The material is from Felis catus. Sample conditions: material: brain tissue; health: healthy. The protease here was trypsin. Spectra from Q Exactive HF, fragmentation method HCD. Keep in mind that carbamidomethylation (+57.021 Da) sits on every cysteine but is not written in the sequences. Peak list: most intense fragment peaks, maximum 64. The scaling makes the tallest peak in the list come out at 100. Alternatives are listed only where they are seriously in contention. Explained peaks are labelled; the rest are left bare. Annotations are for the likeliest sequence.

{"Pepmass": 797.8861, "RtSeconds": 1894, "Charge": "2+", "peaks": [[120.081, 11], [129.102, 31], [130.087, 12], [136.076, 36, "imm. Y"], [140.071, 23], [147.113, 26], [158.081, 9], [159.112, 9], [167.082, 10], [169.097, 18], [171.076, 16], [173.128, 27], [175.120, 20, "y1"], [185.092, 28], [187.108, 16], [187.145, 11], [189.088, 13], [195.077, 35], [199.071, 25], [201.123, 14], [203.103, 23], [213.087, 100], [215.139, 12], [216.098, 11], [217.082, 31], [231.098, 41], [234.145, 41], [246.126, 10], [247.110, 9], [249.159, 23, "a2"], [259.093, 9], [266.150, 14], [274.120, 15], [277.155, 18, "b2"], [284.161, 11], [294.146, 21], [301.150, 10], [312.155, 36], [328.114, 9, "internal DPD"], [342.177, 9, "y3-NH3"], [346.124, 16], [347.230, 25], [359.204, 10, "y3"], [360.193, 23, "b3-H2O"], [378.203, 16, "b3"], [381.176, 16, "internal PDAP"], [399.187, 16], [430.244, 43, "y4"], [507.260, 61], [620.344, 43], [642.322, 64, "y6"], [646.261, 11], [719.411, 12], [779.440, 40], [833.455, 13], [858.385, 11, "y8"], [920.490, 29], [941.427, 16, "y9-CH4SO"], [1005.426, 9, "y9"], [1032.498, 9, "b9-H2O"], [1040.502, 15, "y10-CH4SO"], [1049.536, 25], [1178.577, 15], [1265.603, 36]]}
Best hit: LYTLVM(ox)TDPDAPSR
Estimated probability: 99%
Modified residues: oxidation on M6
Chemical formula: C69H111N17O24S
Calculated mass: 1593.7709 Da
Intensity explained: 24%
Cleavages seen: 8 of 13
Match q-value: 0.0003
Protein match: Phosphatidylethanolamine-binding protein 1 (PEBP1, A0ABI7Z938)
Stretches of unproven order: L1-Y2, L4-V5, T7-D8, P9-D10, P12-S13